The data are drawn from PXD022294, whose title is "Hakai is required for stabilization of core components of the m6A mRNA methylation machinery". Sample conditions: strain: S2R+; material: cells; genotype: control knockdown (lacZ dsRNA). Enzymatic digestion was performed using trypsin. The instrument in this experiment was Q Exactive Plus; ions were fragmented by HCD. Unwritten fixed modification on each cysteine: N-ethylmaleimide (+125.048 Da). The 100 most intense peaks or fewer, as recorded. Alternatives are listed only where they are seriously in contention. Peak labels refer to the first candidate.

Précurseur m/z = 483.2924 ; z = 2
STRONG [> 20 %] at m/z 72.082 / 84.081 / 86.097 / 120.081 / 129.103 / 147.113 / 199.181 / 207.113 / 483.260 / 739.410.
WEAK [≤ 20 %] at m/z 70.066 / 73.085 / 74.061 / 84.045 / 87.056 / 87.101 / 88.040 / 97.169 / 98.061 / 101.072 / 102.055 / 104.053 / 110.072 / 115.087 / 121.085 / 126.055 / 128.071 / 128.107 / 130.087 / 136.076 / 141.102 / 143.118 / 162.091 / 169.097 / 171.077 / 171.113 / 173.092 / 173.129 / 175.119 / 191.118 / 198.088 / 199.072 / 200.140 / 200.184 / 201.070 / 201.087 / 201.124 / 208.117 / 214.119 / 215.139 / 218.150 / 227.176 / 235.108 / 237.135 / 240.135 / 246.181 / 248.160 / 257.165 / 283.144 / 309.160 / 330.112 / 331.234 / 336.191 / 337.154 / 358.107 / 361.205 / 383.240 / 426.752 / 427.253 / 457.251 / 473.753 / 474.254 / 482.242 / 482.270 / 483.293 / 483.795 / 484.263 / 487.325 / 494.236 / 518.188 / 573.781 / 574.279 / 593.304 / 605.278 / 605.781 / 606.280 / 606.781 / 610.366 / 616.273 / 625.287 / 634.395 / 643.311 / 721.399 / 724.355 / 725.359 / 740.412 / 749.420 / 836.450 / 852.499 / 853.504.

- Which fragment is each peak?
  147.113,y1 +K
246.181,y2 +V
383.240,y3 +H
610.366,y5 +NL
739.410,y6 +E
852.499,y7 +L
426.752,y7^2
227.176,b2 +LL
129.103,y1-H2O
130.087,y1-NH3
721.399,y6-H2O
361.205,y6-H2O^2
199.181,a2
483.293,precursor^2
237.135,internal HV
494.236,internal ENLH
72.082,imm. V
84.045,imm. E-H2O
84.081,imm. K-NH3
86.097,imm. L/I
87.056,imm. N
102.055,imm. E
110.072,imm. H
73.085,imm. V isotope
87.101,imm. L/I isotope
200.184,a2 isotope
427.253,y7^2 isotope
483.795,precursor^2 isotope
740.412,y6 isotope
853.504,y7 isotope

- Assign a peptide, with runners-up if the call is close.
  LLENLHVK [0.98]

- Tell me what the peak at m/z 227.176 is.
  m/z 227.176 is due to b2, that is, the first 2 residues (LL), charge 1+.

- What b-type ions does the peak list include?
  b2.

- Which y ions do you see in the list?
  y1, y2, y3, y5, y6 and y7.